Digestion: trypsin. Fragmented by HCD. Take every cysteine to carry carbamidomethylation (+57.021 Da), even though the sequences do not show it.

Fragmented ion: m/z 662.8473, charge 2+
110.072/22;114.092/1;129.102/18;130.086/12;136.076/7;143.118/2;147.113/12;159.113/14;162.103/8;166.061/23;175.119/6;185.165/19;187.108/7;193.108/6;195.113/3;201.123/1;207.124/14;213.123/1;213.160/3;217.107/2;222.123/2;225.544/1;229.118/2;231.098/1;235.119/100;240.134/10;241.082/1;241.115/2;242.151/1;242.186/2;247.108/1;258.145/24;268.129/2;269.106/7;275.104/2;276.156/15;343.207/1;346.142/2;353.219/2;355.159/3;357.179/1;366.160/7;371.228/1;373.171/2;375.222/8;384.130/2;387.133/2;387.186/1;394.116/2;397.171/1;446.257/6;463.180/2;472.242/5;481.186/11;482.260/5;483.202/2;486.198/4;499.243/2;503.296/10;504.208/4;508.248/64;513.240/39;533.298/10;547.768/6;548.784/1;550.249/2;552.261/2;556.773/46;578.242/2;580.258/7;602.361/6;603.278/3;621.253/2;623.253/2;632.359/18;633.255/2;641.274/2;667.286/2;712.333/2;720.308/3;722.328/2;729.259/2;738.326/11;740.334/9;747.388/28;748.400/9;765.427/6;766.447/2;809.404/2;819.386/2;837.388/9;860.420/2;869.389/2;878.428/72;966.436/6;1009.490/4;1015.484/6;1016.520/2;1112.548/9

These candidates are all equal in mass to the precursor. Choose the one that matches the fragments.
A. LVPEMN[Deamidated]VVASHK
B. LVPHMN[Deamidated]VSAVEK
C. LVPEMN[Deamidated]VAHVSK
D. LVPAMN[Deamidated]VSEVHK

The peptide is LVPHMN[Deamidated]VSAVEK (B). Ion types: b and y; matched: 6 for A, 13 for B, 6 for C and 6 for D.

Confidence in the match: 0.90
Assigned peaks: internal PH = 235.12, y8+ = 878.43, y9++ = 508.25, y10++ = 556.77, y7+ = 747.39, y2-H2O+ = 258.15, immonium H = 110.07, a2+ = 185.17, y1-H2O+ = 129.10, y6+ = 632.36, y2+ = 276.16, internal PH-CO = 207.12, internal VS-CO = 159.11, y1+ = 147.11, y1-NH3+ = 130.09, internal PHMN[Deamidated] = 481.19, y5+ = 533.30, y10+ = 1112.55, y3+ = 375.22, internal HM = 269.11, internal VS = 187.11, internal PHM = 366.16, internal PHMN[Deamidated]V = 580.26, y9+ = 1015.48, y4+ = 446.26, y10-H2O++ = 547.77, b2+ = 213.16, internal MN[Deamidated]V = 346.14, y9-H2O++ = 499.24, internal PHMN[Deamidated]VS = 667.29, y8-H2O+ = 860.42, internal VE = 229.12, internal N[Deamidated]VSA = 373.17, internal HMN[Deamidated]V = 483.20, internal SAVE = 387.19, internal VE-CO = 201.12